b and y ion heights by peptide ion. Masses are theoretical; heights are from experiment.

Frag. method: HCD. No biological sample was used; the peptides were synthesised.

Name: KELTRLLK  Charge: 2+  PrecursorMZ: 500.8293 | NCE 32
147.113 13 y1+
258.145 7 b2+
260.197 6 y2+
371.229 7 b3+
373.281 3 y3+
427.777 10 b7++
436.782 12 y7++
529.382 4 y4+
628.378 3 b5+
630.430 17 y5+
741.462 6 b6+
743.514 73 y6+
854.546 26 b7+
872.556 100 y7+

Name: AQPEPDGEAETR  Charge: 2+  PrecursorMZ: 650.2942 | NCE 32
175.119 2 y1+
200.103 35 b2+
276.167 8 y2+
405.209 2 y3+
426.198 2 b4+
437.699 41 y8++
476.246 7 y4+
550.746 31 y10++
662.310 23 y6+
777.337 5 y7+
874.390 100 y8+
1003.433 4 y9+
1100.485 78 y10+

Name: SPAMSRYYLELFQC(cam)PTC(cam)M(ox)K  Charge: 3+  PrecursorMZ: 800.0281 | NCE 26
147.113 11 y1+
185.092 5 b2+
256.129 5 b3+
326.643 5 y5++
406.659 16 y6++
454.179 6 y3+
470.688 18 y7++
478.718 5 b8++
535.260 17 b9++
544.222 21 y8++
555.227 4 y4+
599.782 87 b10++
600.764 17 y9++
652.279 100 y5+
656.324 71 b11++
729.858 29 b12++
793.887 18 b13++
812.310 81 y6+
873.903 21 b14++
940.369 51 y7+
956.429 18 b8+
1006.457 5 y15++
1069.514 25 b9+
1087.437 45 y8+
1107.496 12 y17++
1198.556 56 b10+
1200.521 15 y9+
1311.640 45 b11+
1458.709 17 b12+

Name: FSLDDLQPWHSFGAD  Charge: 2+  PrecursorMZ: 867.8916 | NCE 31
205.082 3 y2+
235.108 24 b2+
262.103 4 y3+
348.192 5 b3+
463.219 11 b4+
578.246 13 b5+
633.263 29 y6+
691.330 9 b6+
801.373 8 b14++
819.388 11 b7+
916.395 100 y8+
1044.453 4 y9+
1157.537 6 y10+
1272.564 7 y11+
1387.591 9 y12+
1500.675 4 y13+

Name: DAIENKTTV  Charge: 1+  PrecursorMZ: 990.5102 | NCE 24
300.155 10 b3+
429.198 14 b4+
448.277 13 y4+
543.241 20 b5+
562.320 38 y5+
671.336 46 b6+
691.362 19 y6+
772.384 100 b7+
804.446 8 y7+
873.431 75 b8+
875.483 21 y8+

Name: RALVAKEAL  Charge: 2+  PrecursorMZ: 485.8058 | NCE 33
132.102 26 y1+
203.139 29 y2+
228.146 2 b2+
320.219 5 b6++
332.182 3 y3+
341.230 8 b3+
384.740 73 b7++
420.259 71 b8++
440.298 34 b4+
460.277 4 y4+
511.335 100 b5+
531.314 2 y5+
630.382 1 y6+
639.430 69 b6+
768.473 29 b7+
839.510 3 b8+

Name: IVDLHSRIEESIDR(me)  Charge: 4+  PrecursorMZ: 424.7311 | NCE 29
189.135 24 y1+
213.160 6 b2+
304.162 14 y2+
328.187 2 b3+
355.201 1 b9+++
411.235 2 b7++
417.246 7 y3+
419.218 69 y10+++
456.913 68 y11+++
495.255 65 y12+++
504.278 15 y4+
516.278 10 y8++
528.278 97 y13+++
559.794 100 y9++
628.323 90 y10++
633.320 13 y5+
640.336 2 b11++
684.865 49 y11++
742.379 59 y12++
762.363 5 y6+
875.447 5 y7+

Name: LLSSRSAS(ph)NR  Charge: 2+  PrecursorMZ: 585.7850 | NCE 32
175.119 85 y1+
227.175 62 b2+
289.162 100 y2+
314.207 8 b3+
472.701 7 y8++
557.341 38 b5+
614.229 5 y5+
644.373 11 b6+
715.410 22 b7+
944.395 17 y8+

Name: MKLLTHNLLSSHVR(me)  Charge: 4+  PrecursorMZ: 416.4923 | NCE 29
189.135 26 y1+
213.135 15 y3++
256.651 13 y4++
260.143 8 b2+
288.203 27 y2+
294.183 5 b5++
300.167 17 y5++
356.709 15 y6++
359.537 15 y9+++
373.227 6 b3+
393.219 21 y10+++
413.251 5 y7++
419.734 3 b7++
425.262 24 y3+
430.914 17 y11+++
468.609 19 y12+++
470.272 11 y8++
476.276 6 b8++
486.311 2 b4+
511.307 11 y13+++
512.294 27 y4+
538.802 29 y9++
576.334 9 b10++
589.325 38 y10++
599.326 100 y5+
645.867 20 y11++
702.410 9 y12++
712.410 47 y6+
825.494 16 y7+
838.460 2 b7+
939.537 21 y8+